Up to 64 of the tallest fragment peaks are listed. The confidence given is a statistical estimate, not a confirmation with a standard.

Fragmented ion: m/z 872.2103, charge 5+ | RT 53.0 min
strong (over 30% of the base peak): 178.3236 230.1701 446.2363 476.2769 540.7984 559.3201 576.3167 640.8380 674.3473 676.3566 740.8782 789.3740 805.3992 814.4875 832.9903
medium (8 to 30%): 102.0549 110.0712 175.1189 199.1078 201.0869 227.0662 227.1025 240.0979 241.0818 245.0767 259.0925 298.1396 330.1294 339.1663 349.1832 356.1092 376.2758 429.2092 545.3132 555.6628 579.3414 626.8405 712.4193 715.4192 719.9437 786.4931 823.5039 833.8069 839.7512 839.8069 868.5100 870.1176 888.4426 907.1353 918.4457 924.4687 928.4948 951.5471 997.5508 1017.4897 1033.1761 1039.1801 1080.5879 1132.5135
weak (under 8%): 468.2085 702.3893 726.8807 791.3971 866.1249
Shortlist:
#1 (+229.16)-TDVLGVHEAEAEEPEAGK(+229.16)SEAEDDEEDEVDDLPSSR [0.99]
Monoisotopic mass: 4355.9930 Da
Precursor mass error: +5.1 ppm
Taxon: Mus musculus
Measured neutral mass: 4356.015 Da
Peak labels:
- imm E, 102.0549
- imm H, 110.0712
- y1, 175.1189
- int(EP-CO), 199.1078
- int(EA), 201.0869
- int(ED-H2O), 227.0662
- int(EP), 227.1025
- cleaved tag, 230.1701
- int(EE-H2O), 241.0818
- int(ED), 245.0767
- int(EE), 259.0925
- int(PEA), 298.1396
- int(EAE), 330.1294
- y3, 349.1832
- y4-NH3, 429.2092
- b7++, 476.2769
- b8++, 540.7984
- b3, 545.3132
- y5, 559.3201
- b9++, 576.3167
- b10++, 640.8380
- y6, 674.3473
- b11++, 676.3566
- int(PEAGK(+229.16)), 712.4193
- b5, 715.4192
- b12++, 740.8782
- a6, 786.4931
- y7, 789.3740
- b13++, 805.3992
- b6, 814.4875
- b21+++, 870.1176
- y8, 888.4426
- b15++, 918.4457
- b7, 951.5471
- y9, 1017.4897
- b8, 1080.5879
- y10, 1132.5135

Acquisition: Sample: Mus musculus. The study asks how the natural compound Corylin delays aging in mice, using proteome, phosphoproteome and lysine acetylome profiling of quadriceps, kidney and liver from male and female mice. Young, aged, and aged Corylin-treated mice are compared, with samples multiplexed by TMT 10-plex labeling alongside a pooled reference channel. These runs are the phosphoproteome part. Recorded for this sample: strain: C57BL/6J; material: quadriceps muscle; extract: TiO2 phosphopeptide enrichment (acetyl-lysine flow-through); sex: male; mixed groups: young, aged, aged + Corylin, pooled reference. Digest: trypsin. Note that the instrument was Orbitrap Fusion Lumos.